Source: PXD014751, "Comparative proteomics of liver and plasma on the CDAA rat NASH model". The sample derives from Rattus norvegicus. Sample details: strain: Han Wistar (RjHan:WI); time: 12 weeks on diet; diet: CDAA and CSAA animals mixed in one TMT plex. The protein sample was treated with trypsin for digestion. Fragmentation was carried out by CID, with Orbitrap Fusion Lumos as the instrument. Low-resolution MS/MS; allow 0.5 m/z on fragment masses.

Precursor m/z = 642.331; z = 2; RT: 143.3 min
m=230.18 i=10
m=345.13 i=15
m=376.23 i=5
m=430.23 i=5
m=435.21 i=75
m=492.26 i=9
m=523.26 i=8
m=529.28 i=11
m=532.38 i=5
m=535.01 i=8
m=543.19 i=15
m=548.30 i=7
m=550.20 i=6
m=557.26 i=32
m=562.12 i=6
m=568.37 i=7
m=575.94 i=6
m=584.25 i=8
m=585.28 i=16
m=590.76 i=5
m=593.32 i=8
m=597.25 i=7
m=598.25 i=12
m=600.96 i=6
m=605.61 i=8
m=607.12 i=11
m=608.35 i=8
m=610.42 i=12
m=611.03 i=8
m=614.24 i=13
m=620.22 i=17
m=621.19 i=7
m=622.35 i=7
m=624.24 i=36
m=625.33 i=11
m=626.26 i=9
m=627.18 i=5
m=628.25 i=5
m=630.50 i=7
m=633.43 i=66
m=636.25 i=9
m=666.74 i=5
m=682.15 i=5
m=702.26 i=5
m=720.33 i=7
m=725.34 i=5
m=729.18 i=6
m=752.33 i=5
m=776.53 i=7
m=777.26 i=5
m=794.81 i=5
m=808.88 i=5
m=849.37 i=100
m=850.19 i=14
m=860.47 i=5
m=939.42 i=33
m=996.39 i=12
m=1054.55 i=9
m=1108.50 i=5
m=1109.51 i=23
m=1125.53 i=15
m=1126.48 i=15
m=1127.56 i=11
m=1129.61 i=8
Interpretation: (tmt)-DFQNDFLR, 99%
Mods: a TMT 6/10/11-plex tag on the N-terminus | Chemical formula: C55[13C]4H87N14[15N]O17 | Explained intensity: 45% | Backbone bonds with an ion: 7 of 7 | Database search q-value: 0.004 | Species: Rattus norvegicus | Peptide ends: one end was not made by the enzyme
Interpreted peaks: {"b1": 345.13, "y3": 435.21, "b2": 492.26, "y4-18": 532.38, "y4": 550.20, "b3": 620.22, "b3 13C": 621.19, "parent-18^2": 633.43, "b5": 849.37, "b5 13C": 850.19, "y7": 939.42, "b6": 996.39, "b7": 1109.51}